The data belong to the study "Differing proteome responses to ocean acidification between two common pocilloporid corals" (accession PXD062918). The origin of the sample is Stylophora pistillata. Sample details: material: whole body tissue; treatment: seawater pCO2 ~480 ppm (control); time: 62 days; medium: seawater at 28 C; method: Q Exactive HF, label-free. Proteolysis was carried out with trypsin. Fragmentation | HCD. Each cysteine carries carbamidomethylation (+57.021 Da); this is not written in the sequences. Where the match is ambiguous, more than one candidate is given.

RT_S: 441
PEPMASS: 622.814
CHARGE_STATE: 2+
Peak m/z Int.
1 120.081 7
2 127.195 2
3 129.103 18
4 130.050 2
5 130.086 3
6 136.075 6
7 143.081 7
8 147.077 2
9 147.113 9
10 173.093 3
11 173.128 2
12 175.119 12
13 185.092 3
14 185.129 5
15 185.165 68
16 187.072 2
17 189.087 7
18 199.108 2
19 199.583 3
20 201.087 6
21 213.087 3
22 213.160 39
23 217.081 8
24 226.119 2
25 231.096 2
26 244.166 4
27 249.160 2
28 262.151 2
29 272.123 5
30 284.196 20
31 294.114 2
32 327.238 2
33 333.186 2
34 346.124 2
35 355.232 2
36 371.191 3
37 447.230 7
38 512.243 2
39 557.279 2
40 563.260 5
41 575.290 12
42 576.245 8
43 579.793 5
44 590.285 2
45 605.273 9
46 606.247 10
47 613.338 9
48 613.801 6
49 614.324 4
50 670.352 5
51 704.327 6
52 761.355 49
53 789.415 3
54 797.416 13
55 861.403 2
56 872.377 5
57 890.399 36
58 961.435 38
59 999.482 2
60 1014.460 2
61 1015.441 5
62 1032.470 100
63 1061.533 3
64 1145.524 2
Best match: VIAAEGEQNASR
ID confidence: very strong, 99%
Competing matches: none
Formula: C50H85N17O20 | Theoretical neutral mass: 1243.6157 Da | Explained intensity: 70% | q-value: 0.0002 | Source protein: Mechanosensory protein 2 (mec-2, A0A2B4SE63) | Neutral mass: 1243.613 Da
Fragment assignments: 1032.470 y10, 185.165 a2, 761.355 y7, 213.160 b2, 961.435 y9, 890.399 y8, 284.196 b3, 575.290 y5, 175.119 y1, 143.081 int. AA, 447.230 y4, 704.327 y6, 201.087 int. AE, 185.129 int. IA, 272.123 int. AAE, 1015.441 y10-NH3, 872.377 y8-H2O, 173.093 int. AE-CO, 333.186 y3, 557.279 y5-H2O, 187.072 int. EG, 327.238 a4, 1014.460 y10-H2O, 262.151 y2, 355.232 b4